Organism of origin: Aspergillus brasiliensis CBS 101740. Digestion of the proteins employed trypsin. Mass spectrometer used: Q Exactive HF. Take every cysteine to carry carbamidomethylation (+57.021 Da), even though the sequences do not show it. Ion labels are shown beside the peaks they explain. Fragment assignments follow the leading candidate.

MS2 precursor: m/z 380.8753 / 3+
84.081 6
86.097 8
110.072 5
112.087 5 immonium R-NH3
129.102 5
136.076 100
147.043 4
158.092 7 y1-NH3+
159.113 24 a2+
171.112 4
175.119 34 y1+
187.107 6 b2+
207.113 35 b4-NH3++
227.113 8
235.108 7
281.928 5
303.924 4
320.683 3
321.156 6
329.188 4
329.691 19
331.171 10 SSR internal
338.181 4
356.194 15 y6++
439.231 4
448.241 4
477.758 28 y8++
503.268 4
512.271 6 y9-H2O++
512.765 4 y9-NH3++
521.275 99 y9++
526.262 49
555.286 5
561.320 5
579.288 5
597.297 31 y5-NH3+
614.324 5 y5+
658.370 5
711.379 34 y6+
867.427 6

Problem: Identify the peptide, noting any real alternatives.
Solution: VSSRPPNVER
P(correct): 99%

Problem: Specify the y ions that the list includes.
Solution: y1, y5, y6, y8 and y9.

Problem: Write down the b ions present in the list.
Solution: b2.

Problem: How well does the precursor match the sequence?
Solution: The theoretical m/z is 380.8755, which gives an error of -0.6 ppm.

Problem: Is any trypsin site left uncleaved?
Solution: None present.